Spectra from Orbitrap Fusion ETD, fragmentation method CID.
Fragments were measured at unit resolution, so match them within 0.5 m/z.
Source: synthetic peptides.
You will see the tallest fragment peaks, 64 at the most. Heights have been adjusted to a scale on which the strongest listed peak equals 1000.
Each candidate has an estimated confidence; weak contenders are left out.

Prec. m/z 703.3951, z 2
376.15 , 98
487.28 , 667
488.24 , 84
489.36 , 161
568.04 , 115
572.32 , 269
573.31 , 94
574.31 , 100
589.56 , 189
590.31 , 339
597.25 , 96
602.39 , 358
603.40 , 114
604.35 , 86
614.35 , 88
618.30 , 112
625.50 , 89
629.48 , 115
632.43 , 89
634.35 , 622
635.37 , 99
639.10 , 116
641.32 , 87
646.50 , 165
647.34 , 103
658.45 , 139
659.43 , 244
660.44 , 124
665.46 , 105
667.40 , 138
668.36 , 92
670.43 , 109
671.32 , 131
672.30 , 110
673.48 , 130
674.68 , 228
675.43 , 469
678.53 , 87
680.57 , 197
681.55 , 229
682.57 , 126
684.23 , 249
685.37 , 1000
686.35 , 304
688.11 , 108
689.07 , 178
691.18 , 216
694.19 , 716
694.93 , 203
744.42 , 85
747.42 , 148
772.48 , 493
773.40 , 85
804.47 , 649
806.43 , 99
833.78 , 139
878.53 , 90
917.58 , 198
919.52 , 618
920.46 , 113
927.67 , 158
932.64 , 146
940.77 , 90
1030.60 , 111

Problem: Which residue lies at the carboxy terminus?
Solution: Residue: arginine (R).

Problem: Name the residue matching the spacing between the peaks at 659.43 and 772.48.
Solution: The observed gap, 113.05, agrees with the residue mass of leucine or isoleucine (L/I), 113.08.

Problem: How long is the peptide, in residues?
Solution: Residue count: 12.

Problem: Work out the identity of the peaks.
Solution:
* 376.15 = b3
* 487.28 = y4
* 488.24 = y4 isotope
* 489.36 = b4
* 602.39 = b5
* 603.40 = b5 isotope
* 634.35 = y5
* 635.37 = y5 isotope
* 659.43 = b6
* 660.44 = b6 isotope
* 694.19 = p-H2O++
* 747.42 = y6
* 772.48 = b7
* 773.40 = b7 isotope
* 804.47 = y7
* 917.58 = y8
* 919.52 = b8
* 920.46 = b8 isotope
* 1030.60 = y9

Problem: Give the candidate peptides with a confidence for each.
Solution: DFILLGLFPQSR, probability 99%

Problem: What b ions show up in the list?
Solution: b3, b4, b5, b6, b7 and b8.